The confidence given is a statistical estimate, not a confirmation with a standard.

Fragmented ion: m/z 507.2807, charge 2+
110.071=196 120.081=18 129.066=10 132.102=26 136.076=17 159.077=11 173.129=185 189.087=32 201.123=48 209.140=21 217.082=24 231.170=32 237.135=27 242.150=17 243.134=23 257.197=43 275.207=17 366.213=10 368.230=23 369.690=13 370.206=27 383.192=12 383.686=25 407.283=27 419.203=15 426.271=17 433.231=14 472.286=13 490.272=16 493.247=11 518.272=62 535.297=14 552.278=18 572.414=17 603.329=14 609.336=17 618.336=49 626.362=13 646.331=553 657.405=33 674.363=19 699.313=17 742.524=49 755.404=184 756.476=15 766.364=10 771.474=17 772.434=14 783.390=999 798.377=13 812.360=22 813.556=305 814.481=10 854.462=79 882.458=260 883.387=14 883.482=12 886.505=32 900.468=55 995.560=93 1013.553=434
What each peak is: 783.390 is b6 | 646.331 is b5 | 1013.553 is precursor | 882.458 is b7 | 110.071 is Imm-H | 854.462 is a7 | 518.272 is b4 | 618.336 is a5 | 231.170 is y2 | 237.135 is int. HV | 132.102 is y1 | 383.686 is b6-NH3++ | 368.230 is y3 | 209.140 is int. HV-CO | 120.081 is Imm-F | 419.203 is b3 | 383.192 is b6-H2O++ | 766.364 is b6-NH3
Best match: RDFVQHVL
Estimated probability: 98%
Mods: none
Chemical formula: C46H72N14O12
Monoisotopic mass: 1012.5454 Da
Precursor error: +1.4 ppm
Intensity explained: 64%
Bonds covered: 5 of 7
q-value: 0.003
From protein: Beta-1,3-galactosyl-O-glycosyl-glycoprotein beta-1,6-N-acetylglucosaminyltransferase 3 (GCNT3, O95395)
Protein positions: 303-310
Protein's organism: Homo sapiens
Measured neutral mass: 1012.547 Da

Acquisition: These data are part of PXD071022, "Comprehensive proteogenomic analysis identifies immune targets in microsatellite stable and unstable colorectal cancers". This sample is of Homo sapiens origin. Sample details: material: primary tumor tissue (colon); clinical group: colorectal adenocarcinoma; extract: HLA class I peptides (W6/32 immunoprecipitation). The workflow contained no protease digestion step. Spectra from Orbitrap Ascend.